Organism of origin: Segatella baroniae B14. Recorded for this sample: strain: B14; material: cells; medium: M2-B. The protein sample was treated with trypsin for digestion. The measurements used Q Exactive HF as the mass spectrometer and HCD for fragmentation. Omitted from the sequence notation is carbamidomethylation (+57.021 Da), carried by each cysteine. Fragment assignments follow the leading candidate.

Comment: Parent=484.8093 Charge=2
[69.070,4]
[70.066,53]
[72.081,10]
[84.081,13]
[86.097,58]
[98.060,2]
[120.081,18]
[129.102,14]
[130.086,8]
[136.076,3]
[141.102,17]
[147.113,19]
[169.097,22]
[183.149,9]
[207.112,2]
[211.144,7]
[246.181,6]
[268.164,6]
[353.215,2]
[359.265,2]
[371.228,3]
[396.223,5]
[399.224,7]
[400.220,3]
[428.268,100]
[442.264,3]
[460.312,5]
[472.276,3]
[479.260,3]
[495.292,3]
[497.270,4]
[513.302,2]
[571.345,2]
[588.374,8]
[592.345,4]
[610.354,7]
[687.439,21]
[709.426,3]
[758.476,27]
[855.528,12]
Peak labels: 147.11: y1 | 246.18: y2 | 359.27: y3 | 460.31: y4 | 588.37: y5 | 687.44: y6 | 758.48: y7 | 855.53: y8 | 428.27: y8^2+ | 211.14: b2 | 610.35: b6 | 129.10: y1-18 | 130.09: y1-17 | 571.35: y5-17 | 371.23: y7-17^2+ | 592.35: b6-18 | 183.15: a2 | 141.10: internal PA-28 | 169.10: internal PA | 268.16: internal PAV | 396.22: internal PAVQ | 400.22: internal AVQT | 442.26: internal VQTL | 497.27: internal PAVQT | 70.07: Imm-P | 72.08: Imm-V | 84.08: Imm-K-17 | 86.10: Imm-L/I
Proposed sequence: IPAVQTLVK
P(correct): 99%
Modifications: none
Precursor error: -2.7 ppm
Matched intensity: 89%
Bond coverage: 8 of 8
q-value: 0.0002
Source protein: Chaperone protein DnaK (dnaK, D8DYF6)
Taxon: Segatella baroniae
Neutral mass: 967.604 Da